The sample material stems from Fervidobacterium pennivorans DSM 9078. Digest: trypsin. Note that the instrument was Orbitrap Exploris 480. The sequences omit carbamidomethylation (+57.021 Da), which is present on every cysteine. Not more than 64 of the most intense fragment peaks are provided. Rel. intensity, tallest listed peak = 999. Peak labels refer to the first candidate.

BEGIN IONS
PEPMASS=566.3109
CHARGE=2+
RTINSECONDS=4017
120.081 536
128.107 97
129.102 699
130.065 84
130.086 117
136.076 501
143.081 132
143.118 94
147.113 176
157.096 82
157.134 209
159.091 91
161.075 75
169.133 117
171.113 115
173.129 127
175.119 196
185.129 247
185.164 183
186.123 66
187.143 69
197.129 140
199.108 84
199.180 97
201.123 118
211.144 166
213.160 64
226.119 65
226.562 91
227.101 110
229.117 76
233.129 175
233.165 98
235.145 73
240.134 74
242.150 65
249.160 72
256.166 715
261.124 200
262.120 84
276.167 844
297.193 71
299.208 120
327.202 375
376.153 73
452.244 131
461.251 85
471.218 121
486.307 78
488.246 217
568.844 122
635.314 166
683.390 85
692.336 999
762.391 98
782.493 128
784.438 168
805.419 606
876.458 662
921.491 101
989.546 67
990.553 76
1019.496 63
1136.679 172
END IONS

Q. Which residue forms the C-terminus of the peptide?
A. Arginine, R.

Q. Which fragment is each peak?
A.
  120.081 Imm-F
  143.081 b(2)
  143.118 internal LG-CO
  157.134 internal AI-CO
  171.113 internal LG
  175.119 y(1)
  185.129 internal AI
  242.150 internal ALG
  256.166 b(3)
  276.167 y(2)
  299.208 a(4)
  327.202 b(4)
  471.218 y(4)-NH3
  488.246 y(4)
  635.314 y(5)
  692.336 y(6)
  805.419 y(7)
  876.458 y(8)
  989.546 y(9)
  990.553 y(9) iso1

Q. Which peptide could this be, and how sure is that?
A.
#1 AAIALGFPDTR (prob. 99%)

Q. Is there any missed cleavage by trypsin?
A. Count: 0.

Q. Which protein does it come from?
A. ABC-type dipeptide/oligopeptide/nickel transport system, permease component (Ferpe_1839, H9UEE7), residues 465 to 475.